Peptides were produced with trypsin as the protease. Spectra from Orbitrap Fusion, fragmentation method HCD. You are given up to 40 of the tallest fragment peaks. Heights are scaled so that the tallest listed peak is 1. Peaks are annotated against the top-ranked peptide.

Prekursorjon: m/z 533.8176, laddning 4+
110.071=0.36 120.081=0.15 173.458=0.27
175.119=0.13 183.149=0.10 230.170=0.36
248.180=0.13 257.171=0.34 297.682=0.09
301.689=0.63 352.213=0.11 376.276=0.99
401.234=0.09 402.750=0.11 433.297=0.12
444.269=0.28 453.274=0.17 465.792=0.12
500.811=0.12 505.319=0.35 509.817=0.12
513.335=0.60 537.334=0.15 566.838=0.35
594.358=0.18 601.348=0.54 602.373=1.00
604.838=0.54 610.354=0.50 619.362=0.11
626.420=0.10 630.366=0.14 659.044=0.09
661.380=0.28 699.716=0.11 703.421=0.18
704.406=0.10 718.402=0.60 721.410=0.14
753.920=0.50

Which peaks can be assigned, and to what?
376.276  y1 +K(+229.16)
505.319  y2 +E
602.373  y3 +P
301.689  y3(2+)
703.421  y4 +T
352.213  y4(2+)
537.334  b3 +(+229.16)-GLH
594.358  b4 +G
297.682  b4(2+)
402.750  b6(2+) +PL
453.274  b7(2+) +T
509.817  b8(2+) +L
566.838  b9(2+) +N
610.354  b10(2+) +S
444.269  b7-H2O(2+)
500.811  b8-H2O(2+)
601.348  b10-H2O(2+)
110.071  imm(H)
230.170  whole tag

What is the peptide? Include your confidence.
(+229.16)-GLHGPLTLNSPLTPEK(+229.16)
Estimated confidence: high

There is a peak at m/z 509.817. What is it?
m/z 509.817 = b8(2+); the first 8 residues (GLHGPLTL), charge 2+.

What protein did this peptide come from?
Aldehyde oxidase (AOX1, Q06278), residues 1295 to 1310.

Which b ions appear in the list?
b3, b4, b6, b7, b8, b9 and b10.